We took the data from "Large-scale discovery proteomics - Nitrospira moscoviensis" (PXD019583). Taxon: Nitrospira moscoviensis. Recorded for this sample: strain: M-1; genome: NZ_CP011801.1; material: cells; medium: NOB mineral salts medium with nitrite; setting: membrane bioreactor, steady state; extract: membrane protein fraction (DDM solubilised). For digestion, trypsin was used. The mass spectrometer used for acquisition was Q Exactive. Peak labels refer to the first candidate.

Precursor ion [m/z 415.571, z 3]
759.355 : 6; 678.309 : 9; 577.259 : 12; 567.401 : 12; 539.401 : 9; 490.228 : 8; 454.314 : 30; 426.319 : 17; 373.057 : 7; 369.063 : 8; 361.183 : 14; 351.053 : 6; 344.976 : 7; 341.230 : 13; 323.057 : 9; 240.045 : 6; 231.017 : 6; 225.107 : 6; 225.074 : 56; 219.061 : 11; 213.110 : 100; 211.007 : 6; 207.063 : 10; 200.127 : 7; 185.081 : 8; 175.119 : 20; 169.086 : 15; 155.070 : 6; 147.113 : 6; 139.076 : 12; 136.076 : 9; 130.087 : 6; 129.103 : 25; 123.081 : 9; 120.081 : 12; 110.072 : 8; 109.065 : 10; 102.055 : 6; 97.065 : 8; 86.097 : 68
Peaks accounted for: {"175.119": "y(1)", "361.183": "y(3)", "490.228": "y(4)", "577.259": "y(5)", "678.309": "y(6)", "341.230": "b(3)", "454.314": "b(4)", "567.401": "b(5)", "426.319": "a(4)", "539.401": "a(5)", "86.097": "L/I immonium", "102.055": "E immonium"}
Leading candidate: RALILTSEGER (99%)
PTMs: none
Formula: C52H93N17O18
Monoisotopic mass: 1243.6884 Da
Share of listed intensity explained: 36%
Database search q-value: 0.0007
Measured neutral mass: 1243.691 Da
Residues the ladder does not order: R1-L3, G9-E10